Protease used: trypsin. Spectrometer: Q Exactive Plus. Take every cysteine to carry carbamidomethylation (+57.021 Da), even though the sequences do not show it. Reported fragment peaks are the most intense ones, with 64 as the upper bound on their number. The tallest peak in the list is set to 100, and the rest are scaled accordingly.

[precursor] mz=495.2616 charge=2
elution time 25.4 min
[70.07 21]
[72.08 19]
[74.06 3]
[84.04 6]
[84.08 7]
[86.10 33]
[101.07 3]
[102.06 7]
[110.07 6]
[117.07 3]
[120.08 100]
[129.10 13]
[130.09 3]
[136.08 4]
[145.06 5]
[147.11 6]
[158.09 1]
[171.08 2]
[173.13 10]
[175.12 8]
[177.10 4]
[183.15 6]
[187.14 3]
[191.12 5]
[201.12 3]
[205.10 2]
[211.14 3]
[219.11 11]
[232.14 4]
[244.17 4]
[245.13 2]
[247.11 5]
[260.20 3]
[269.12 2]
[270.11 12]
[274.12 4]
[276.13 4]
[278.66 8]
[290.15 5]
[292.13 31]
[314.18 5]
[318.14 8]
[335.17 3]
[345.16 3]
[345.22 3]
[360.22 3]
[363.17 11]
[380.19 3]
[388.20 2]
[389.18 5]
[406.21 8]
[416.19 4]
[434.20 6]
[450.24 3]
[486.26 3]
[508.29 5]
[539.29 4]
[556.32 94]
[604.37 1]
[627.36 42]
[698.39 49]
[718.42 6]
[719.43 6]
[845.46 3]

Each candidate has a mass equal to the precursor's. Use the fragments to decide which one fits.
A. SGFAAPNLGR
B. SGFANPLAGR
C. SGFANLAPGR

Candidate A: SGFAAPNLGR. A count of matched b and y ions gives 13 for A, 9 for B and 9 for C.

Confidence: 99%
Peak identities: imm(P) = 70.07; imm(L/I) = 86.10; a2 = 117.07; imm(F) = 120.08; b2 = 145.06; y1-17 = 158.09; y1 = 175.12; internal GF-28 = 177.10; internal FA-28 = 191.12; internal GF = 205.10; internal FA = 219.11; y2 = 232.14; b3-18 = 274.12; internal GFA = 276.13; y5^2+ = 278.66; internal FAA = 290.15; b3 = 292.13; y6^2+ = 314.18; a4 = 335.17; b4-18 = 345.16; y3 = 345.22; b4 = 363.17; a5 = 406.21; b5-18 = 416.19; b5 = 434.20; precursor-18^2+ = 486.26; y5-17 = 539.29; y5 = 556.32; y6 = 627.36; y7 = 698.39; y8 = 845.46